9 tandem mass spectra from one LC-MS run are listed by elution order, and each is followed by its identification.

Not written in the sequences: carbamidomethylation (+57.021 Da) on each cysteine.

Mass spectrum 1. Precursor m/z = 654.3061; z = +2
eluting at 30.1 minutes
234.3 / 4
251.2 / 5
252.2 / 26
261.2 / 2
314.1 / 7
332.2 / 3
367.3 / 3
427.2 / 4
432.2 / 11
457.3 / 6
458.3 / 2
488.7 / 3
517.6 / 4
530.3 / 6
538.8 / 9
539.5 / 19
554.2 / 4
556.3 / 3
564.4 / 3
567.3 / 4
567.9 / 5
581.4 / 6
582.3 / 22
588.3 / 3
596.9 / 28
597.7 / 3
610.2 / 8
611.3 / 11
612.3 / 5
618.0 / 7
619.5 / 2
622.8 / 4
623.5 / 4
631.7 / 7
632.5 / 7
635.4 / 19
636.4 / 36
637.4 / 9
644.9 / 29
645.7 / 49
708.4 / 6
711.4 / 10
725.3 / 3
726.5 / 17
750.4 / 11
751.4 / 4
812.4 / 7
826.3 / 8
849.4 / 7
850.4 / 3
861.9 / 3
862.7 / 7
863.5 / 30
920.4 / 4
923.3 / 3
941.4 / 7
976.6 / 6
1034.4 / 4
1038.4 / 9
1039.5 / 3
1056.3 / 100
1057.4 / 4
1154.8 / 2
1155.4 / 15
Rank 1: DDTLHETEDVK[+6.0201]
Confidence: 99%
Mods: a heavy SILAC label on K11; Intensity explained: 59%; Taxon: Mus musculus
Identified fragments: 234.3 [y2-H2O], 252.2 [y2], 314.1 [b3-H2O], 332.2 [b3], 367.3 [y3], 427.2 [b4-H2O], 432.2 [y7++], 539.5 [y9++], 564.4 [b5-H2O], 582.3 [b5], 596.9 [y10++], 645.7 [p-H2O++], 708.4 [y6-H2O], 711.4 [b6], 726.5 [y6], 812.4 [b7], 863.5 [y7], 923.3 [b8-H2O], 941.4 [b8], 976.6 [y8], 1038.4 [b9-H2O], 1039.5 [b9-H2O 13C], 1056.3 [b9], 1057.4 [b9 13C], 1155.4 [b10]

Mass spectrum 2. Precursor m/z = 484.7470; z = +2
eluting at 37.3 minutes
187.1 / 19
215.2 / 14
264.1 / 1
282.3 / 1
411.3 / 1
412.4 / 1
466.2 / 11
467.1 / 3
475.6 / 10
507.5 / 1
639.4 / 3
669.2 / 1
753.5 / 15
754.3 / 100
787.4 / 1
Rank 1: TIDDLEEK[+6.0201]
Confidence: 99%
Mods: a heavy SILAC label on K8; Intensity explained: 81%; Taxon: Mus musculus
Identified fragments: 187.1 [a2], 215.2 [b2], 282.3 [y2], 411.3 [y3], 475.6 [p-H2O++], 639.4 [y5], 754.3 [y6]

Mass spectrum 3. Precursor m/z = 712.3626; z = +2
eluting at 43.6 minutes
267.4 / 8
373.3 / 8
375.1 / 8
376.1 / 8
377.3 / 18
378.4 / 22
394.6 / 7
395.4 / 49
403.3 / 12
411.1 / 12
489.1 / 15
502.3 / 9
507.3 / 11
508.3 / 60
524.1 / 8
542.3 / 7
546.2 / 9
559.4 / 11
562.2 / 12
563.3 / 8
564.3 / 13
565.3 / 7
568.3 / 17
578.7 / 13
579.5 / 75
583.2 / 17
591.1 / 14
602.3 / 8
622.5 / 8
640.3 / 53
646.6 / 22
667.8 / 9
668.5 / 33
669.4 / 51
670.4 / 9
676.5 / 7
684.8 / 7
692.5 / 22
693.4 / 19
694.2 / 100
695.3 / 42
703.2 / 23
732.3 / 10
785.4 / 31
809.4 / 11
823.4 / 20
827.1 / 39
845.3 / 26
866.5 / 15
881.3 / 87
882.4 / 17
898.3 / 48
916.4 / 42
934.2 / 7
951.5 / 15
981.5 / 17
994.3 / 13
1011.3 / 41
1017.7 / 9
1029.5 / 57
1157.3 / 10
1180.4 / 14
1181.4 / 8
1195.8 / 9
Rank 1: EVDEQMLAIQNK[+6.0201]
Confidence: 99%
Mods: a heavy SILAC label on K12; Intensity explained: 32%; Taxon: Mus musculus
Identified fragments: 267.4 [y2], 377.3 [y3-H2O], 395.4 [y3], 508.3 [y4], 579.5 [y5], 583.2 [b5-H2O], 692.5 [y6], 703.2 [p-H2O++], 732.3 [b6], 823.4 [y7], 845.3 [b7], 916.4 [b8], 951.5 [y8], 1029.5 [b9], 1195.8 [y10]

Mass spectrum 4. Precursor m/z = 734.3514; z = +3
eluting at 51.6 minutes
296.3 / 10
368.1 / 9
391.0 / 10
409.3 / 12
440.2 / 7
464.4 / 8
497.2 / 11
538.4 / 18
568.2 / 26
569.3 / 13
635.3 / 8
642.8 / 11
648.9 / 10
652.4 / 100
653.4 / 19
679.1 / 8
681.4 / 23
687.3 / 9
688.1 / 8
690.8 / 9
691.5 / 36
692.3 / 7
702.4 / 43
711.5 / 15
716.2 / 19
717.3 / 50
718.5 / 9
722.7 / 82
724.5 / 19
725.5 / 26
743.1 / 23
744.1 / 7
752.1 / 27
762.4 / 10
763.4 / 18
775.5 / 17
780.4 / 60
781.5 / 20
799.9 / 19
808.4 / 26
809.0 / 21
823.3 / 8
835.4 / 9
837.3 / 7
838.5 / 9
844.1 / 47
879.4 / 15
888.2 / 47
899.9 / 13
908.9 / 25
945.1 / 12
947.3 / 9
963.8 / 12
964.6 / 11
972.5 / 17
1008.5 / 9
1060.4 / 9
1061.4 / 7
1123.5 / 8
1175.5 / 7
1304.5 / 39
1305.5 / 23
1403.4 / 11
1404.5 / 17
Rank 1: EQQEAIEHIDEVQNEIDR[+6.0201]
Confidence: 99%
Mods: a heavy SILAC label on R18; Intensity explained: 55%
Identified fragments: 296.3 [y2], 368.1 [b3-H2O], 391.0 [y6++], 409.3 [y3], 440.2 [y7++], 497.2 [b4-H2O], 538.4 [y4], 635.3 [y5-NH3], 648.9 [y16+++], 652.4 [y5], 653.4 [y5 13C], 681.4 [b6-H2O], 691.5 [y17+++], 702.4 [b12-H2O++], 711.5 [b12++], 752.1 [y12++], 762.4 [y6-H2O], 763.4 [y6-NH3], 775.5 [b13++], 780.4 [y6], 781.5 [y6 13C], 808.4 [y13++], 844.1 [y14++], 879.4 [y7], 888.2 [b15-H2O++], 908.9 [y15++], 972.5 [y16++], 1008.5 [y8], 1123.5 [y9], 1175.5 [b10-H2O]

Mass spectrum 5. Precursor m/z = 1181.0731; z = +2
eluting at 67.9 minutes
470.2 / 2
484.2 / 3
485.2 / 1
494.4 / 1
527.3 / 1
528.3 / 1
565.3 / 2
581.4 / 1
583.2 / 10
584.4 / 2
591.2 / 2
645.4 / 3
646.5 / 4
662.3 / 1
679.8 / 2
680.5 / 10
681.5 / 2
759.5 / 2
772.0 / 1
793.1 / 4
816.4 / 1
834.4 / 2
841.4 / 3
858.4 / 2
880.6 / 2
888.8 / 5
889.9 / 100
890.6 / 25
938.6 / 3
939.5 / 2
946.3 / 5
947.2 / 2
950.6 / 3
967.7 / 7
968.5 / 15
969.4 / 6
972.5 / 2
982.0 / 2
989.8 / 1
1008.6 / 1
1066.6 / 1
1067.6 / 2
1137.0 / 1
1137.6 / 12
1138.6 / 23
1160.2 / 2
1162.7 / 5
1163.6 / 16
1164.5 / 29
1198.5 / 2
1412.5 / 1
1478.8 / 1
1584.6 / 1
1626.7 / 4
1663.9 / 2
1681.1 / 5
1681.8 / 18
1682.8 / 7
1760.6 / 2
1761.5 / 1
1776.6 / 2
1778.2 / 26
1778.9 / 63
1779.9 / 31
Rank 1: AIVDALPPPCESACSLPTDVDK[+6.0201]
Confidence: 90%
Mods: a heavy SILAC label on K22; Intensity explained: 45%; Taxon: Mus musculus
Identified fragments: 470.2 [b5], 583.2 [y5 or b6], 680.5 [b7 or y6], 793.1 [y14++], 841.4 [y15++], 880.6 [y8], 889.9 [y16++], 1163.6 [b11], 1681.8 [y15 or b16], 1778.9 [y16 or b17]

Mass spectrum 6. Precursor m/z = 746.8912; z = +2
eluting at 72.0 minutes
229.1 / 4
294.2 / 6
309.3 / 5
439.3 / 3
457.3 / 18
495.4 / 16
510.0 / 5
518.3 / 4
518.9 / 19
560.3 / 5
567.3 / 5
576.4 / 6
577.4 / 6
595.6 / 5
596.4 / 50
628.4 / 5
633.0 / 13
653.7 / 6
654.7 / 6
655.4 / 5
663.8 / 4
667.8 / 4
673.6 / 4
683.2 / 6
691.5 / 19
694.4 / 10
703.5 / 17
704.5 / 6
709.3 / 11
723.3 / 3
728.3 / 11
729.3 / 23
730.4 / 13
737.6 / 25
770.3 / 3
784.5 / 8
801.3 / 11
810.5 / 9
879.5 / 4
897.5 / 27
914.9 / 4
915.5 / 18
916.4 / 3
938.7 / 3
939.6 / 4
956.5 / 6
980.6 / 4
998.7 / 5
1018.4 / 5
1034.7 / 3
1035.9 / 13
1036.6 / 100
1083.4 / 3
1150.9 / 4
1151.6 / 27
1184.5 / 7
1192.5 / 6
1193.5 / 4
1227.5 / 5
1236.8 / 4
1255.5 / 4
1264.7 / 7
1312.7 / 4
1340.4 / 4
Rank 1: LDIDPETITWQR[+6.0201]
Confidence: 99%
Mods: a heavy SILAC label on R12; Intensity explained: 58%; Taxon: Mus musculus
Identified fragments: 229.1 [b2], 309.3 [y2], 439.3 [b4-H2O], 457.3 [b4], 495.4 [y3], 518.9 [y8++], 576.4 [y9++], 596.4 [y4], 633.0 [y10++], 655.4 [a6], 683.2 [b6], 691.5 [y5-H2O], 709.3 [y5], 784.5 [b7], 810.5 [y6], 879.5 [b8-H2O], 897.5 [b8], 939.6 [y7], 980.6 [b9-H2O], 998.7 [b9], 1036.6 [y8], 1151.6 [y9], 1184.5 [b10], 1264.7 [y10], 1312.7 [b11]

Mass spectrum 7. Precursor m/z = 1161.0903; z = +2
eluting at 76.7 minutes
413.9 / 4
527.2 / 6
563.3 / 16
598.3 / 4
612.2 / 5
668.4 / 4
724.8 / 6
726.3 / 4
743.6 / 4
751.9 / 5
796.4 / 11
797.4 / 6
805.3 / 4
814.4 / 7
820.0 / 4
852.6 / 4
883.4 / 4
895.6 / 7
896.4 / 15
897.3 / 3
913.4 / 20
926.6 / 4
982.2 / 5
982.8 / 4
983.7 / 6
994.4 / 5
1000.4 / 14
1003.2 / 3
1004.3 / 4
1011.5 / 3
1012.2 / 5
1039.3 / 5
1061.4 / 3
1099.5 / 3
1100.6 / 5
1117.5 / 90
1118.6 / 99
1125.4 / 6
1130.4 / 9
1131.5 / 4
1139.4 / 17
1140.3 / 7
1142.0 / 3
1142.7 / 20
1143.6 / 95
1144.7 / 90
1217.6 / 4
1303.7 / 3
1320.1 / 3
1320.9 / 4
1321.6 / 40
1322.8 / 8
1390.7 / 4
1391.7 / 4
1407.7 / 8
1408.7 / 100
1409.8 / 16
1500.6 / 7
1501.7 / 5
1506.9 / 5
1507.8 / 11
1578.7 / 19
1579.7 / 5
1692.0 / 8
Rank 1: ENCLILAVSPANSDLANSDALK[+6.0201]
Confidence: 90%
Mods: a heavy SILAC label on K22; Intensity explained: 32%; Taxon: Mus musculus
Identified fragments: 612.2 [b5-H2O], 726.3 [b6-NH3], 796.4 [b7-H2O], 814.4 [b7], 895.6 [b8-H2O], 896.4 [b8-NH3], 897.3 [b8-NH3 13C], 913.4 [b8], 1000.4 [b9], 1303.7 [y13-H2O], 1321.6 [y13], 1322.8 [y13 13C], 1390.7 [y14-H2O], 1391.7 [y14-H2O 13C], 1408.7 [y14], 1409.8 [y14 13C], 1507.8 [y15], 1578.7 [y16]

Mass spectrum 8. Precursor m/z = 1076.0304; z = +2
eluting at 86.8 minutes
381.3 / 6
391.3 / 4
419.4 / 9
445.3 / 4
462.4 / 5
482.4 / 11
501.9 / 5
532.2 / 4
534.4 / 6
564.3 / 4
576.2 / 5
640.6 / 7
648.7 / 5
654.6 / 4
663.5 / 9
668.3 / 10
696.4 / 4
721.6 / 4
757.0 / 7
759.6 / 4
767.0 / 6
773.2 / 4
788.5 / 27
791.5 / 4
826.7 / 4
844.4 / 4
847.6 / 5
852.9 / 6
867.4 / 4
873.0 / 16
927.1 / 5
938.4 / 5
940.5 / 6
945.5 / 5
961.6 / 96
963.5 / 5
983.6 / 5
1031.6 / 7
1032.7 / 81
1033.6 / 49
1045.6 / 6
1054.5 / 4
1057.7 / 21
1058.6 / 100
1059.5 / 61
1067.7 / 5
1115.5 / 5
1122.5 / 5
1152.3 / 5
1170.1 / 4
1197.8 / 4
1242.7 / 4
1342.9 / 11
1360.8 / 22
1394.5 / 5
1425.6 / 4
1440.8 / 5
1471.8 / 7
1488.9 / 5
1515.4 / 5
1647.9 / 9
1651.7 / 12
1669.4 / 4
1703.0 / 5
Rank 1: YAVDDVQYTDEIASVLTSR[+6.0201]
Confidence: 90%
Mods: a heavy SILAC label on R19; Intensity explained: 12%; Taxon: Mus musculus
Identified fragments: 482.4 [y4], 564.3 [b5], 663.5 [b6], 721.6 [y7-H2O], 791.5 [b7], 1197.8 [y11], 1342.9 [y12-H2O], 1360.8 [y12], 1471.8 [y13-NH3], 1488.9 [y13], 1651.7 [b15-H2O], 1703.0 [y15]

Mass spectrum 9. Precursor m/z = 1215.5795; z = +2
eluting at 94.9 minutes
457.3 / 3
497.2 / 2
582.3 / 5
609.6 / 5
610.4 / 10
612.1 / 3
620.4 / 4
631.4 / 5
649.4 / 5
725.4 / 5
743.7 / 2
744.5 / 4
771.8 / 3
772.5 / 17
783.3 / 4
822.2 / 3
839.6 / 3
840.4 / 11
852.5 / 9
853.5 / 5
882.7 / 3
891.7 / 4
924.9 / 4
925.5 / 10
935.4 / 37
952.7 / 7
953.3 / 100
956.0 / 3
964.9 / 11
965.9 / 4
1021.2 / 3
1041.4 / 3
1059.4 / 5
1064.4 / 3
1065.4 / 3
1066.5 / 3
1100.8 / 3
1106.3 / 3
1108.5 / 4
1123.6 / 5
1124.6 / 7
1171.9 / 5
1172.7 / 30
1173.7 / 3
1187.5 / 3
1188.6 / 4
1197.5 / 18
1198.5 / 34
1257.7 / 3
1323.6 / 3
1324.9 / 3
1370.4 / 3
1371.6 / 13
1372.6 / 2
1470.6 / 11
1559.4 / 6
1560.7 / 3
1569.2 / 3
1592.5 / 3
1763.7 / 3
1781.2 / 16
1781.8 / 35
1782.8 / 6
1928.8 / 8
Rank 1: DVSSLFPDVVNCMQTDNLELK[+6.0201]
Confidence: 90%
Mods: a heavy SILAC label on K21; Intensity explained: 21%; Taxon: Mus musculus
Identified fragments: 649.4 [b6], 964.9 [y16++], 1041.4 [b10-H2O], 1059.4 [b10], 1108.5 [y19++], 1257.7 [y10], 1371.6 [y11], 1372.6 [y11 13C], 1470.6 [y12], 1592.5 [b14], 1763.7 [y15-H2O], 1781.8 [y15], 1782.8 [y15 13C], 1928.8 [y16]

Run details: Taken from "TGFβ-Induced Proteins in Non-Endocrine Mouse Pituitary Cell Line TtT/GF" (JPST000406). Origin (species): Mus musculus. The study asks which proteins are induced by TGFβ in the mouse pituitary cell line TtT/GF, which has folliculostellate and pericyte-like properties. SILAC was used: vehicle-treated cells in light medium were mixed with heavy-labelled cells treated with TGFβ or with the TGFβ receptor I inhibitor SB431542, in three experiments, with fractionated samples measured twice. Conditions of this sample: strain: TtT/GF; material: cultured cells; silac mix: vehicle (light) and SB431542 TGFβ receptor I inhibitor (heavy); fraction: fraction 1. The digestion used trypsin. These spectra were measured on LTQ Orbitrap. Low-resolution MS/MS; allow 0.5 m/z on fragment masses.